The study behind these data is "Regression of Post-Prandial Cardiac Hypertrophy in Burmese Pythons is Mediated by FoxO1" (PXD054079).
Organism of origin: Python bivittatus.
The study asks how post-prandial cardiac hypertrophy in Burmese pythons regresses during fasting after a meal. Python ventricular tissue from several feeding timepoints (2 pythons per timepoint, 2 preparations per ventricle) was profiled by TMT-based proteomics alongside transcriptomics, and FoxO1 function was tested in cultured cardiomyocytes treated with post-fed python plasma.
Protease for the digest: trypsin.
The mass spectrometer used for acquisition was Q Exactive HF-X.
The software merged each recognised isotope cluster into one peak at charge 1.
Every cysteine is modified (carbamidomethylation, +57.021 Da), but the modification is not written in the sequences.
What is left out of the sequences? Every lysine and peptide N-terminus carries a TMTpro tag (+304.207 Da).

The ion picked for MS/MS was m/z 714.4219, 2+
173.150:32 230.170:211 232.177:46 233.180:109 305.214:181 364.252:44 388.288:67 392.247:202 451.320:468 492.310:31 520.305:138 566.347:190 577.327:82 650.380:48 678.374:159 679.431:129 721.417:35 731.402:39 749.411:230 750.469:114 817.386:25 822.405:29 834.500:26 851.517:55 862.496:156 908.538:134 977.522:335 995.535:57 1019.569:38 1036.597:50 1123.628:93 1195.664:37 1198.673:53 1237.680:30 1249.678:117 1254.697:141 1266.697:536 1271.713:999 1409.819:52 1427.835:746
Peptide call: SQGTALDK, very strong
Modified residues: only the fixed ones; Elemental formula: C49[13C]14H108N12[15N]4O20; Monoisotopic mass: 1426.8277 Da; Error: +1.1 ppm; Explained intensity: 58%; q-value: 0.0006; Protein's organism: Python bivittatus; Order not shown by the fragments: none
Fragment annotation: 451.320 [y1] | 566.347 [y2] | 679.431 [y3] | 750.469 [y4] | 851.517 [y5] | 908.538 [y6] | 1036.597 [y7] | 392.247 [b1] | 520.305 [b2] | 577.327 [b3] | 678.374 [b4] | 749.411 [b5] | 862.496 [b6] | 977.522 [b7] | 1019.569 [y7-NH3] | 731.402 [b5-H2O] | 364.252 [a1] | 492.310 [a2] | 650.380 [a4] | 721.417 [a5] | 834.500 [a6] | 1427.835 [precursor] | 305.214 [whole tag]